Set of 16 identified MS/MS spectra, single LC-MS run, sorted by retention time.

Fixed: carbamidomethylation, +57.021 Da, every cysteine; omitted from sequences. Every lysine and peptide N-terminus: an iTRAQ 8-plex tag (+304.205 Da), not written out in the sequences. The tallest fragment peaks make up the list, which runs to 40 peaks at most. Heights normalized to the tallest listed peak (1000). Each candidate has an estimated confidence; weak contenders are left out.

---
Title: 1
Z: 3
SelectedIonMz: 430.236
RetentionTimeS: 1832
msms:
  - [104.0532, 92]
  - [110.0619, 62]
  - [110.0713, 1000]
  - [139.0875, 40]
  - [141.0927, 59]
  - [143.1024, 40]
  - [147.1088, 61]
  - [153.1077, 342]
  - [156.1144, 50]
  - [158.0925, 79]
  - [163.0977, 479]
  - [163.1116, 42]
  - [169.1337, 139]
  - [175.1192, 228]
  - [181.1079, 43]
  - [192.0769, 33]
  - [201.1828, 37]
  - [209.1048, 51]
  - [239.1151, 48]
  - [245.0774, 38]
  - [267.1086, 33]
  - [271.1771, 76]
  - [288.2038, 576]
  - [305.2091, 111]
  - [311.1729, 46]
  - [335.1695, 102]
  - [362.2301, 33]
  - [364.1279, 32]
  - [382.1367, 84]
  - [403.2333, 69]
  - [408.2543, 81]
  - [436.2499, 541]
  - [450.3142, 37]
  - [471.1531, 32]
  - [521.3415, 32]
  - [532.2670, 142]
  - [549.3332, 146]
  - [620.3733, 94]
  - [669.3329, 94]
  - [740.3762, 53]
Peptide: MLAHEDLR
Match probability: 99%
Also possible: n/a
Fragment ions:
110.0713: imm H
288.2038: y(2)+
436.2499: b(1)+
175.1192: y(1)+
549.3332: b(2)+
532.2670: y(4)+
335.1695: y(5)++
620.3733: b(3)+
669.3329: y(5)+
104.0532: imm M
382.1367: internal-HED
408.2543: a(1)+
158.0925: y(1)-NH3+
271.1771: y(2)-NH3+
403.2333: y(3)+
740.3762: y(6)+
209.1048: internal-AH
239.1151: internal-HE-CO
181.1079: internal-AH-CO
245.0774: internal-ED
267.1086: internal-HE
364.1279: internal-HED-H2O
521.3415: a(2)+

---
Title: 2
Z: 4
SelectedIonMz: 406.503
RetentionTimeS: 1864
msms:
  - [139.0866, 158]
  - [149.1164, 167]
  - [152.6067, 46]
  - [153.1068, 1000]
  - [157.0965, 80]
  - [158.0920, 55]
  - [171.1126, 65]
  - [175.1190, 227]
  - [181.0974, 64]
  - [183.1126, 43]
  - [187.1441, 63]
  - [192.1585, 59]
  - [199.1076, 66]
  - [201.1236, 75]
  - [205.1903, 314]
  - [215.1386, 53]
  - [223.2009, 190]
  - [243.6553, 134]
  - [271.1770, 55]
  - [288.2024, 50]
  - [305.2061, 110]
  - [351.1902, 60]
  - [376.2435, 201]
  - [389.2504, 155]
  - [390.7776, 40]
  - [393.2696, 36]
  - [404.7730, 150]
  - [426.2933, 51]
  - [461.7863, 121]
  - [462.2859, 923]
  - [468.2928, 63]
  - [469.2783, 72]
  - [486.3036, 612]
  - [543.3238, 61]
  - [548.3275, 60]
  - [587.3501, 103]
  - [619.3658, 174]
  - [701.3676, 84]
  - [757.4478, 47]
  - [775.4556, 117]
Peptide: AKDITPTLR
Match probability: 99%
Also possible: n/a
Fragment ions:
462.2859: b(3)++
486.3036: y(4)+
175.1190: y(1)+
389.2504: y(3)+
404.7730: b(2)++
243.6553: y(4)++
587.3501: y(5)+
469.2783: y(4)-NH3+
199.1076: internal-TP
171.1126: internal-TP-CO
181.0974: internal-TP-H2O
468.2928: y(4)-H2O+
187.1441: internal-IT-CO
271.1770: y(2)-NH3+
158.0920: y(1)-NH3+
215.1386: internal-IT
288.2024: y(2)+

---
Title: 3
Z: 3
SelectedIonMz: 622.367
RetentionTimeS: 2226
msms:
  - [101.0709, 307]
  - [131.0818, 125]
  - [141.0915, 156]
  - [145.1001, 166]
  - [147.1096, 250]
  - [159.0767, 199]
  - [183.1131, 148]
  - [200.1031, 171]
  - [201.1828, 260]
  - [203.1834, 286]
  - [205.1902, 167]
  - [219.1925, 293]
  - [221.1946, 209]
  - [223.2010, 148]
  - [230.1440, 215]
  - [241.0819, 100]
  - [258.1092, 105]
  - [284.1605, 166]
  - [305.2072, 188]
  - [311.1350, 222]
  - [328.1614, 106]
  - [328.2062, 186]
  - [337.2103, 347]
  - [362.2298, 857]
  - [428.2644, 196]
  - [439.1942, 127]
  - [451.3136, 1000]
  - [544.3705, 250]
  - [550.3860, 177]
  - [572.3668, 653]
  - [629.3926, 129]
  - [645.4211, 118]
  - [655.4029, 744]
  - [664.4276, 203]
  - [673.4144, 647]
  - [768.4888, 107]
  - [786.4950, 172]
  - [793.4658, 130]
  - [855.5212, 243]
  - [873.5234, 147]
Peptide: GPLTISAQENVK
Match probability: 99%
Also possible: n/a
Fragment ions:
451.3136: y(1)+
362.2298: b(1)+
655.4029: b(4)-H2O+
572.3668: b(3)+
673.4144: b(4)+
101.0709: imm Q
544.3705: a(3)+
855.5212: b(6)-H2O+
664.4276: y(3)+
159.0767: internal-SA
550.3860: y(2)+
786.4950: b(5)+
200.1031: internal-AQ
873.5234: b(6)+
793.4658: y(4)+
131.0818: internal-SA-CO
645.4211: a(4)+
768.4888: b(5)-H2O+

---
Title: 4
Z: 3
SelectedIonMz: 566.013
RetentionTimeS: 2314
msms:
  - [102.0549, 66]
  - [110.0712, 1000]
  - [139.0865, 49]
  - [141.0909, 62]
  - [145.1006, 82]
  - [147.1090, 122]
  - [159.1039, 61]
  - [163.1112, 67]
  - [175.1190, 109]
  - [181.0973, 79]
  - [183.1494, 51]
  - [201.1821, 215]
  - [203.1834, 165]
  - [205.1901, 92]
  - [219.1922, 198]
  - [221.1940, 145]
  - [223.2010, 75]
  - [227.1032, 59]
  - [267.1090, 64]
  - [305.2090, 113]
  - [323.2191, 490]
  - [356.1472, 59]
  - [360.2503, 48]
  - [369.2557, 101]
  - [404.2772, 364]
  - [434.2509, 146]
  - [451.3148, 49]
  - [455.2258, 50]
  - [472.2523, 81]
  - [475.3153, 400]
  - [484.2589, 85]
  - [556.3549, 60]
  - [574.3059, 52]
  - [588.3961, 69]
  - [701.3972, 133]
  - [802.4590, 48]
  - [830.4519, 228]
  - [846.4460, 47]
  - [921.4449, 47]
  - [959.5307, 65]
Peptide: KLFNIPAER
Match probability: 90%
Also possible: n/a
Fragment ions:
175.1190: y(1)+
369.2557: b(1)++
472.2523: y(4)+
102.0549: imm E
959.5307: y(8)+
556.3549: b(4)++
455.2258: y(4)-NH3+
846.4460: y(7)+

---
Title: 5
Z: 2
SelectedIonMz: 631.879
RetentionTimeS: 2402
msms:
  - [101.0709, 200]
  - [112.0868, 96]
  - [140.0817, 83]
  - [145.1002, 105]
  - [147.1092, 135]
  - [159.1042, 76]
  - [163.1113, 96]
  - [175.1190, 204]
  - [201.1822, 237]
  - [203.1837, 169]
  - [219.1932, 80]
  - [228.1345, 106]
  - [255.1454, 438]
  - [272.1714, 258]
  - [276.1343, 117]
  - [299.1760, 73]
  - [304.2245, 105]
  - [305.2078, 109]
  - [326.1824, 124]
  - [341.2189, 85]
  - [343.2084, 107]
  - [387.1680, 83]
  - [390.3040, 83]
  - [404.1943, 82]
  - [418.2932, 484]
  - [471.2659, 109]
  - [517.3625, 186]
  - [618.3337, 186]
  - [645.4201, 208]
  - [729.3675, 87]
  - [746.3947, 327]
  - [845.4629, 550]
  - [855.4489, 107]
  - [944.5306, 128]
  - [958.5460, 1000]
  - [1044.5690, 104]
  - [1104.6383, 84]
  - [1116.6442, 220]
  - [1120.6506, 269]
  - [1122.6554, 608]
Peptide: LVQFQAPR
Match probability: 99%
Also possible: n/a
Fragment ions:
845.4629: y(7)+
418.2932: b(1)+
255.1454: y(2)-NH3+
746.3947: y(6)+
272.1714: y(2)+
645.4201: b(3)+
175.1190: y(1)+
101.0709: imm Q
618.3337: y(5)+
517.3625: b(2)+
326.1824: y(3)-NH3+
276.1343: internal-QF
471.2659: y(4)+
343.2084: y(3)+
228.1345: internal-VQ
112.0868: imm R-NH3
729.3675: y(6)-NH3+
390.3040: a(1)+
404.1943: internal-QFQ

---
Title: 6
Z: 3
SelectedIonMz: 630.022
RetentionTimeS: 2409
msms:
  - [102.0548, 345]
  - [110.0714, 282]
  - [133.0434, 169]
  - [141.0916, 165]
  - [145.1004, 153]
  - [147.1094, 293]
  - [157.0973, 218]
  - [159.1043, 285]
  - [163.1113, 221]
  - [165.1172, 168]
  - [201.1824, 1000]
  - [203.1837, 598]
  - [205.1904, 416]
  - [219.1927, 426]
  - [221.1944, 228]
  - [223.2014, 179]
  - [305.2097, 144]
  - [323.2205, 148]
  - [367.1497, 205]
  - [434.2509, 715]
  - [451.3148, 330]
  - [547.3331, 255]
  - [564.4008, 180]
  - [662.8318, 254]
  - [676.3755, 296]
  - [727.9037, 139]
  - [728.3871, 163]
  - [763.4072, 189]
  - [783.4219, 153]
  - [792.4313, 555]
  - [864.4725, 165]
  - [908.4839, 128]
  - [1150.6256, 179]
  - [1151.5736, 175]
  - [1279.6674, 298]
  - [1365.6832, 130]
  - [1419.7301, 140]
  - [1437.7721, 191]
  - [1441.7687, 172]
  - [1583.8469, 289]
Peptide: ELESFREELK
Match probability: 99%
Also possible: n/a
Fragment ions:
434.2509: b(1)+
102.0548: imm E
451.3148: y(1)+
676.3755: b(3)+
547.3331: b(2)+
662.8318: b(8)++
1437.7721: y(9)-NH3+
763.4072: b(4)+
564.4008: y(2)+
305.2097: cleaved tag
1419.7301: b(9)-H2O+
727.9037: y(9)++

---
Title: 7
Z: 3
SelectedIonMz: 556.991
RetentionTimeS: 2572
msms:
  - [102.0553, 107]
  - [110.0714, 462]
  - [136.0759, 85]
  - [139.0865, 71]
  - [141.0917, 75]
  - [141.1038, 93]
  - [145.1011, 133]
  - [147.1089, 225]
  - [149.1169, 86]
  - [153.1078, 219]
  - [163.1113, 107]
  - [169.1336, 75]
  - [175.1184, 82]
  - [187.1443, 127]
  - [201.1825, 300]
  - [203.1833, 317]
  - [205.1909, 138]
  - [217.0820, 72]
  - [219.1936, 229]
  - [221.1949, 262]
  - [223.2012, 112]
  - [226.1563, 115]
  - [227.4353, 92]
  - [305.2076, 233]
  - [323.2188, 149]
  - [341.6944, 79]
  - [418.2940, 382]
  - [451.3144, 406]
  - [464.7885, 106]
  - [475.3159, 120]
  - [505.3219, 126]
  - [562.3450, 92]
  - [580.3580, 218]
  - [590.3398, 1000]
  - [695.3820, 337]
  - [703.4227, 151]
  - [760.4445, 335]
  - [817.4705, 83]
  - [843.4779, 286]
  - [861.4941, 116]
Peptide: LGDLGTIDEK
Match probability: 99%
Also possible: n/a
Fragment ions:
590.3398: b(3)+
451.3144: y(1)+
418.2940: b(1)+
695.3820: y(3)+
760.4445: b(5)+
843.4779: b(6)-H2O+
305.2076: cleaved tag
580.3580: y(2)+
703.4227: b(4)+
475.3159: b(2)+
861.4941: b(6)+
102.0553: imm E
562.3450: a(3)+

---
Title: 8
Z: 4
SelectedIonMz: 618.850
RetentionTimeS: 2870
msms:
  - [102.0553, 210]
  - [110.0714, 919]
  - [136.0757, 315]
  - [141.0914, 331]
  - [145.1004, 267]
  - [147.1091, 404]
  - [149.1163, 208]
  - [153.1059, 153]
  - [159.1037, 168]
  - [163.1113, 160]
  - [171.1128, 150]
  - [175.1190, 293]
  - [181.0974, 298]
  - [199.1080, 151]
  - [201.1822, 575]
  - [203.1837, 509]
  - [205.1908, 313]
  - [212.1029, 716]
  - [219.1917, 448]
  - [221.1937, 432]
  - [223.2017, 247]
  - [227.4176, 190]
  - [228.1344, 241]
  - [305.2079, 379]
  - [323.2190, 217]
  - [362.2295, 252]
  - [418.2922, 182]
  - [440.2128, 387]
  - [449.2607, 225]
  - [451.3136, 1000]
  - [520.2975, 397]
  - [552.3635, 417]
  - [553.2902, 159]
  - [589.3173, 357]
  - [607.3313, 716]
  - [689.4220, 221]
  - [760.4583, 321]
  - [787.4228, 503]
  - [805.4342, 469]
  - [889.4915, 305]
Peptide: GSASPTIPNLDLLEAHTK
Match probability: 99%
Also possible: n/a
Fragment ions:
451.3136: y(1)+
110.0714: imm H
212.1029: internal-PN
607.3313: b(4)+
787.4228: b(6)-H2O+
805.4342: b(6)+
552.3635: y(2)+
520.2975: b(3)+
440.2128: internal-PNLD
305.2079: cleaved tag
589.3173: b(4)-H2O+
760.4583: y(4)+
889.4915: y(5)+
181.0974: internal-PT-H2O
362.2295: b(1)+
228.1344: internal-NL
449.2607: b(2)+
689.4220: y(3)+
102.0553: imm E
553.2902: internal-PNLDL
199.1080: internal-PT
171.1128: internal-PT-CO

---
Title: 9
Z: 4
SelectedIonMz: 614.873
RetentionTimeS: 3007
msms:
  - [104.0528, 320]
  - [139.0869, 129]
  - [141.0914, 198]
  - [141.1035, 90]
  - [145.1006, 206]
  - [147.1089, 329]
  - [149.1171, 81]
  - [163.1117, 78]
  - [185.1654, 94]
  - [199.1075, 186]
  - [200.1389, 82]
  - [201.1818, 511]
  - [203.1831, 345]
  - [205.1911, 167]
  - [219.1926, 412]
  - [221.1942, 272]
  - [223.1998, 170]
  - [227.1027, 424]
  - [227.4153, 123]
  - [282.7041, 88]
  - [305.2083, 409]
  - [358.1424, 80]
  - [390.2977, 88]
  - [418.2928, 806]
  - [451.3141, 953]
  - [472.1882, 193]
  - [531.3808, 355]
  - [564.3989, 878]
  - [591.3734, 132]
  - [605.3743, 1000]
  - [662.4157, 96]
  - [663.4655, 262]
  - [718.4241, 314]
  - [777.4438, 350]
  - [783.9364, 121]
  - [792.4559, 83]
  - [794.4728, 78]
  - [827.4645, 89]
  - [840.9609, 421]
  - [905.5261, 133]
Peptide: ILMDKPEMNIVLK
Match probability: 99%
Also possible: n/a
Fragment ions:
605.3743: b(5)++
451.3141: y(1)+
564.3989: y(2)+
418.2928: b(1)+
227.1027: internal-PE
840.9609: b(9)++
305.2083: cleaved tag
531.3808: b(2)+
777.4438: b(4)+
104.0528: imm M
718.4241: b(7)++
663.4655: y(3)+
199.1075: internal-PE-CO
783.9364: b(8)++
662.4157: b(3)+
282.7041: y(2)++
390.2977: a(1)+
792.4559: internal-LMDK
358.1424: internal-PEM

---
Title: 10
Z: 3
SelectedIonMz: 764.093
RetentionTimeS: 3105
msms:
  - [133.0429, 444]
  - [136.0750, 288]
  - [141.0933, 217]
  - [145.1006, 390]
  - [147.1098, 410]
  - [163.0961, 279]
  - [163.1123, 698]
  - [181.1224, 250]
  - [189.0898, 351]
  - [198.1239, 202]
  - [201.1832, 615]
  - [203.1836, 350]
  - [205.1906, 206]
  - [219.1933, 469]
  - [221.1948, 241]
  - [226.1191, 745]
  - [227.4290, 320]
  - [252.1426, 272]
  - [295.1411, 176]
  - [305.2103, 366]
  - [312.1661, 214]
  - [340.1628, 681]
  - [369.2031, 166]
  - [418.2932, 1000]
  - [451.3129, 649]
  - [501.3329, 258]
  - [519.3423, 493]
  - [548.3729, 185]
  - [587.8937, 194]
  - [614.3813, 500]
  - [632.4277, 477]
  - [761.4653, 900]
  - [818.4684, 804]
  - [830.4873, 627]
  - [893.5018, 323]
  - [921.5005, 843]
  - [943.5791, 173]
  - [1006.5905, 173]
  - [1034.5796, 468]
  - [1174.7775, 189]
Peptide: ITLECLPQNVGFYK
Match probability: 99%
Also possible: n/a
Fragment ions:
418.2932: b(1)+
761.4653: b(4)+
921.5005: b(5)+
818.4684: y(4)+
226.1191: internal-PQ
340.1628: internal-PQN
451.3129: y(1)+
614.3813: y(2)+
519.3423: b(2)+
632.4277: b(3)+
1034.5796: b(6)+
133.0429: imm C(cam)
305.2103: cleaved tag
893.5018: a(5)+
136.0750: imm Y
501.3329: b(2)-H2O+
198.1239: internal-PQ-CO
1006.5905: a(6)+

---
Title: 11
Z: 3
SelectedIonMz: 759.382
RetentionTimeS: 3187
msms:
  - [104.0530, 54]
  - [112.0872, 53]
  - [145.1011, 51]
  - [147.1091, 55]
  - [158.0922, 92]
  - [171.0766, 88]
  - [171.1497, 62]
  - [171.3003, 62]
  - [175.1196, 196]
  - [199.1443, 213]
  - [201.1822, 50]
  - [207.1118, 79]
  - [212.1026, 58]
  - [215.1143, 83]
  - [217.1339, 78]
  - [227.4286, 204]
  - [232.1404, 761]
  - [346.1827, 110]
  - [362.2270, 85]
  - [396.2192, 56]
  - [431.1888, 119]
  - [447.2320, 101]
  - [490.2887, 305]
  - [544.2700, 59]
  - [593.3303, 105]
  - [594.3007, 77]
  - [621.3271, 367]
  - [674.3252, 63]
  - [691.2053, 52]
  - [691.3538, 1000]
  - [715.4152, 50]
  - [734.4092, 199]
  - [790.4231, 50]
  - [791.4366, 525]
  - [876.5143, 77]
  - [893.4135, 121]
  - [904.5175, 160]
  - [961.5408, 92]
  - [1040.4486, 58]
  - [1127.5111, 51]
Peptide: GQMLGLGSTSFSDPFTGGGR
Match probability: 99%
Also possible: n/a
Fragment ions:
691.3538: y(7)+
232.1404: y(2)+
791.4366: b(5)+
621.3271: b(3)+
490.2887: b(2)+
734.4092: b(4)+
175.1196: y(1)+
904.5175: b(6)+
893.4135: y(9)+
346.1827: y(4)+
593.3303: a(3)+
447.2320: y(5)+
158.0922: y(1)-NH3+
961.5408: b(7)+
362.2270: b(1)+
215.1143: y(2)-NH3+
594.3007: y(6)+
674.3252: y(7)-NH3+
104.0530: imm M
112.0872: imm R-NH3
1127.5111: y(11)+

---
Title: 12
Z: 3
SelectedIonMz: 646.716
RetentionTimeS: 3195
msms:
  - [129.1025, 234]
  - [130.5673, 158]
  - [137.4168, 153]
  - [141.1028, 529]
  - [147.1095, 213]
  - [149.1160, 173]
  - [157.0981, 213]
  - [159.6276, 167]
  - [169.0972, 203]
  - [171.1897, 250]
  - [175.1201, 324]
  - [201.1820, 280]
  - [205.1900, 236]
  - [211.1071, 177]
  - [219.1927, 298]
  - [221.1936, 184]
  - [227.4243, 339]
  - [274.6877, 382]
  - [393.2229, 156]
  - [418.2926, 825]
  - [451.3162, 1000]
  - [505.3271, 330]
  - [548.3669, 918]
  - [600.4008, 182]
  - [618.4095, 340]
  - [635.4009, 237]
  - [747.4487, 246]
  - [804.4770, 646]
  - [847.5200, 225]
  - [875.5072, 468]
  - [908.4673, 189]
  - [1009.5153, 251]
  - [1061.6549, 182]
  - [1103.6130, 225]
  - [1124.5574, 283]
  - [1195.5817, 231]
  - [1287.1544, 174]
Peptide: ISLEGALDSLSPK
Match probability: 99%
Also possible: n/a
Fragment ions:
451.3162: y(1)+
548.3669: y(2)+
418.2926: b(1)+
804.4770: b(5)+
875.5072: b(6)+
274.6877: y(2)++
618.4095: b(3)+
505.3271: b(2)+
747.4487: b(4)+
635.4009: y(3)+
847.5200: a(6)+
1103.6130: b(8)+
600.4008: b(3)-H2O+

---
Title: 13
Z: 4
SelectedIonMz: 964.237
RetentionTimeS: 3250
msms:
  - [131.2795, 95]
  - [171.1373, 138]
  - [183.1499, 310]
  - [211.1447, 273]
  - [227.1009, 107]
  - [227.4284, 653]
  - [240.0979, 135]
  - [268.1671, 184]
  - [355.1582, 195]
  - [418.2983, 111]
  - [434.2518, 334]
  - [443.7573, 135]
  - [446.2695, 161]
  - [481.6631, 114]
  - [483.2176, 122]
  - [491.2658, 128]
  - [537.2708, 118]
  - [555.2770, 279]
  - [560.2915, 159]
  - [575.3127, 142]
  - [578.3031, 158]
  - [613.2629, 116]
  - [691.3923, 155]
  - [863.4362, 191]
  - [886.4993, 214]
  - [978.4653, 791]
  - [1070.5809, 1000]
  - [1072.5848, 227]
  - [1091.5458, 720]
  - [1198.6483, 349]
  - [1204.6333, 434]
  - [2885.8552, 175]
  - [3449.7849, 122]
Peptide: EGSLGDDLLPLGSAEPEQQEGASAGAPSPTLELASR
Match probability: 90%
Also possible: n/a
Fragment ions:
1070.5809: y(10)+
978.4653: b(7)+
1091.5458: b(8)+
1204.6333: b(9)+
1198.6483: y(12)+
434.2518: b(1)+
183.1499: internal-LP-CO
555.2770: internal-PLGSAE
211.1447: internal-LP
886.4993: y(8)+
355.1582: internal-PEQ
863.4362: b(6)+
268.1671: internal-PLG
446.2695: y(4)+
560.2915: b(3)-H2O+
578.3031: b(3)+
691.3923: b(4)+
575.3127: y(5)+
443.7573: y(8)++
483.2176: internal-PEQQ
227.1009: internal-EP

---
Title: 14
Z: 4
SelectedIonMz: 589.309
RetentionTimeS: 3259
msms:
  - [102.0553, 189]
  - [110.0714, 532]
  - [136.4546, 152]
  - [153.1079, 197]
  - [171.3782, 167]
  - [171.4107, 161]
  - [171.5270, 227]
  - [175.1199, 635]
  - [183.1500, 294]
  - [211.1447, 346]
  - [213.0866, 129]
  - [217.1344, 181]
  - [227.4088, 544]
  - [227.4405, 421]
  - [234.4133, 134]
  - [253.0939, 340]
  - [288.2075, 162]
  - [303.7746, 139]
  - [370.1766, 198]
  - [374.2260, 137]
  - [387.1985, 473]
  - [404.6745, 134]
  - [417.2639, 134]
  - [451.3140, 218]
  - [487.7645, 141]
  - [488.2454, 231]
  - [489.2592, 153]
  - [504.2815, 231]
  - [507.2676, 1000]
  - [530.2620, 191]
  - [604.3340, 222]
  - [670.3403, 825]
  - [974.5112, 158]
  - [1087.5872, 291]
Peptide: SDPIQELHDLAEITTPDR
Match probability: 90%
Also possible: n/a
Fragment ions:
507.2676: b(2)+
670.3403: b(9)++
175.1199: y(1)+
110.0714: imm H
387.1985: y(3)+
211.1447: internal-PI
253.0939: internal-HD
183.1500: internal-PI-CO
1087.5872: b(7)+
488.2454: y(4)+
604.3340: b(3)+
370.1766: y(3)-NH3+
102.0553: imm E
974.5112: b(6)+
489.2592: b(2)-H2O+
213.0866: internal-DP

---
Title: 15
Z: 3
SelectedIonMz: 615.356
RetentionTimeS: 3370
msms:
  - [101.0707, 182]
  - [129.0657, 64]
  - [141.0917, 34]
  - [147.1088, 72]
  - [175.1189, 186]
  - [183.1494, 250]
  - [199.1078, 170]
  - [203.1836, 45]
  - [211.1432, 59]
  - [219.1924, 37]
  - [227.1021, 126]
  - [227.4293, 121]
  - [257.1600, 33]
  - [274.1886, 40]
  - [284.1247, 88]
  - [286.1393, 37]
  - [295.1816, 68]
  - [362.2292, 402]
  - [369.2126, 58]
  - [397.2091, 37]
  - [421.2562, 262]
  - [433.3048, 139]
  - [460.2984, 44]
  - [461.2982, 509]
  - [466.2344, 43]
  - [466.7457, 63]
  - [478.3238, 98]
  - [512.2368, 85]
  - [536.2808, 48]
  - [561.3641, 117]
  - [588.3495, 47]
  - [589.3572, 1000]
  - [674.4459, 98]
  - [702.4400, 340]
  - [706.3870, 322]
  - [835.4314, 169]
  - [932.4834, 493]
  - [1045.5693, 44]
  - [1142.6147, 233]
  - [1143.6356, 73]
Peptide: GVQIPLPEGIDFVR
Match probability: 99%
Also possible: n/a
Fragment ions:
589.3572: b(3)+
461.2982: b(2)+
932.4834: y(8)+
362.2292: b(1)+
702.4400: b(4)+
706.3870: y(6)+
421.2562: y(3)+
183.1494: internal-IP-CO
1142.6147: y(10)+
175.1189: y(1)+
101.0707: imm Q
199.1078: internal-PE-CO
835.4314: y(7)+
433.3048: a(2)+
227.1021: internal-PE
561.3641: a(3)+
674.4459: a(4)+
284.1247: internal-PEG
512.2368: internal-PEGID
466.7457: y(8)++
211.1432: internal-IP
536.2808: y(4)+
1045.5693: y(9)+
274.1886: y(2)+
397.2091: internal-LPEG
286.1393: internal-GID
257.1600: y(2)-NH3+

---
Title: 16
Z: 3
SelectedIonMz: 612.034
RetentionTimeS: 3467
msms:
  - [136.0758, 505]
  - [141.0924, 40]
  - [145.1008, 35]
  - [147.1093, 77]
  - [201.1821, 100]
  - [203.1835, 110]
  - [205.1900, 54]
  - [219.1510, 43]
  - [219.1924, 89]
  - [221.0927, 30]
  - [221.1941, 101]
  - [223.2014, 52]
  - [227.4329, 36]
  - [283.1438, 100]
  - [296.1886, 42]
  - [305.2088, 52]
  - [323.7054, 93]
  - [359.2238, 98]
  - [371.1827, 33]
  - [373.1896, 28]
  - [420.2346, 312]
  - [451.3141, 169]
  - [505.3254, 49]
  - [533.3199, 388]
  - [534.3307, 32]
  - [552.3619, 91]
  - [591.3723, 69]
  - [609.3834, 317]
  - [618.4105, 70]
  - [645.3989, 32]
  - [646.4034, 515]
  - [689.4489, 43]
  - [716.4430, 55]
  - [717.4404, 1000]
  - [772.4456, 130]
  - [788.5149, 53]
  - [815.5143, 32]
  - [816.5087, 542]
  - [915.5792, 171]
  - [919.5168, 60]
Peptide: DLLAVVFYGTK
Match probability: 99%
Also possible: n/a
Fragment ions:
717.4404: b(4)+
816.5087: b(5)+
646.4034: b(3)+
136.0758: imm Y
533.3199: b(2)+
609.3834: y(3)+
420.2346: b(1)+
915.5792: b(6)+
451.3141: y(1)+
772.4456: y(4)+
552.3619: y(2)+
618.4105: a(3)+
591.3723: y(3)-H2O+
919.5168: y(5)+
788.5149: a(5)+
305.2088: cleaved tag
505.3254: a(2)+
689.4489: a(4)+
296.1886: y(3)-H2O++
221.0927: internal-YG

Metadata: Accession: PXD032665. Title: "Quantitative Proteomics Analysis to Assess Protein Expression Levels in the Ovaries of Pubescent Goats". Sampled organism(s): Capra hircus. The study compares ovarian protein abundance between prepubertal and pubertal goats of an indigenous breed to find proteins linked to puberty onset. Left ovaries from three prepubertal and three pubertal goats were labelled with iTRAQ, pooled and analysed together by LC-MS/MS. Peptides were generated by digestion with trypsin. Instrument | Q Exactive HF.